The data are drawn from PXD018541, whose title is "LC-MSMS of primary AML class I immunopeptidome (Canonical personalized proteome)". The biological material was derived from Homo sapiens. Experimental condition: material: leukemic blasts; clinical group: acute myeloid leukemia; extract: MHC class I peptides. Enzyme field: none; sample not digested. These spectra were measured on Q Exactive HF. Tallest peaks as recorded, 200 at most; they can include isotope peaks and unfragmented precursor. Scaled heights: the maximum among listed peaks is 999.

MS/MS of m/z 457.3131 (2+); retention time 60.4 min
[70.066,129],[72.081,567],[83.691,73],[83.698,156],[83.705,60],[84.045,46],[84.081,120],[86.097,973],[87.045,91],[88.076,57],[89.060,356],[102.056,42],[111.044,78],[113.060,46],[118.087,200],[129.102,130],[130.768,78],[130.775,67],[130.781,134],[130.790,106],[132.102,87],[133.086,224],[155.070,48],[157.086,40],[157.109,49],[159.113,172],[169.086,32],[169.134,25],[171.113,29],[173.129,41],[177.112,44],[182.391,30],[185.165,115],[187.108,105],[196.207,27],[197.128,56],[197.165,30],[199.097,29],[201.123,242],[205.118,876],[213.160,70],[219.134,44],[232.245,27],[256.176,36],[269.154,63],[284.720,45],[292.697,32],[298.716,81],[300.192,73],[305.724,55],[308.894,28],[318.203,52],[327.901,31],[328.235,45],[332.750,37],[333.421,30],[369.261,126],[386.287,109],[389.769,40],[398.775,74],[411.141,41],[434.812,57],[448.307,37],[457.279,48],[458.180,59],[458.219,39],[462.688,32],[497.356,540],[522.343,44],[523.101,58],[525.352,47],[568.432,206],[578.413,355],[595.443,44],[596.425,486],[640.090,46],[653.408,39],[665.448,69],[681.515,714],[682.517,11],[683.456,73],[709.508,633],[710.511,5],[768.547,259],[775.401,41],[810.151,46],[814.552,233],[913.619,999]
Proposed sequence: RVLKVLSV [confident, 99%]
Elemental formula: C42H80N12O10
Precursor mass error: -0.4 ppm
Intensity explained: 64%
Stretches of unproven order: R1-V2
Interpreted peaks: p at 913.619, imm. L/I at 86.097, y2 at 205.118, a6 at 681.515, b6 at 709.508, imm. V at 72.081, b4 at 497.356, b5 at 596.425, b5-H2O at 578.413, LS internal at 201.123, a5 at 568.432, y1 at 118.087, b3 at 369.261, imm. K-NH3 at 84.081, VL-CO internal at 185.165, y2-H2O at 187.108, b5²⁺ at 298.716, b7²⁺ at 398.775, y3-H2O at 300.192, VL internal at 213.160, y3 at 318.203, LS-CO internal at 173.129, b7-H2O²⁺ at 389.769, p-H2O²⁺ at 448.307, b2 at 256.176, a6 iso1 at 682.517, b6 iso1 at 710.511